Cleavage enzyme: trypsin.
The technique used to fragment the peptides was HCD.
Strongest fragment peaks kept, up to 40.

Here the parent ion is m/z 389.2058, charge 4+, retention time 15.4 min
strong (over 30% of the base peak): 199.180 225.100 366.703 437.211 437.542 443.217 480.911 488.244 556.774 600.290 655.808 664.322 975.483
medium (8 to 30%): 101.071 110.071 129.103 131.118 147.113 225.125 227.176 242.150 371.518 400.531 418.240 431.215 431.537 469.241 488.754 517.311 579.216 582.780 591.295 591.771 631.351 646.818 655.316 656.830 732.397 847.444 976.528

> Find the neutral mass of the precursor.
Subtract 1.00728 from the m/z and multiply the result by 4: 1552.794 Da.

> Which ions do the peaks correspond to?
147.113 -> y1 +K | 418.240 -> y3 +RD | 517.311 -> y4 +V | 631.351 -> y5 +N | 732.397 -> y6 +T | 366.703 -> y6(2+) | 975.483 -> y9 +GAD | 488.244 -> y9(2+) | 556.774 -> y10(2+) +H | 371.518 -> y10(3+) | 600.290 -> y11(2+) +S | 400.531 -> y11(3+) | 664.322 -> y12(2+) +Q | 443.217 -> y12(3+) | 480.911 -> y13(3+) +L | 227.176 -> b2 +LL | 129.103 -> y1-H2O | 591.771 -> y11-NH3(2+) | 655.316 -> y12-H2O(2+) | 655.808 -> y12-NH3(2+) | 199.180 -> a2 | 225.100 -> int SH | 242.150 -> int LQ | 101.071 -> immonium Q | 110.071 -> immonium H

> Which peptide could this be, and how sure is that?
LLQSHGADTNVRDK, 0.99

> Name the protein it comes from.
Ankyrin repeat domain-containing protein 2 (ANKRD2, Q9GZV1), residues 232 to 245.

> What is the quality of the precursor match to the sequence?
Expected m/z 389.2062; deviation -1.1 ppm.

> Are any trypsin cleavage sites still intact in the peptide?
The chain stayed uncut after R12, which makes 1.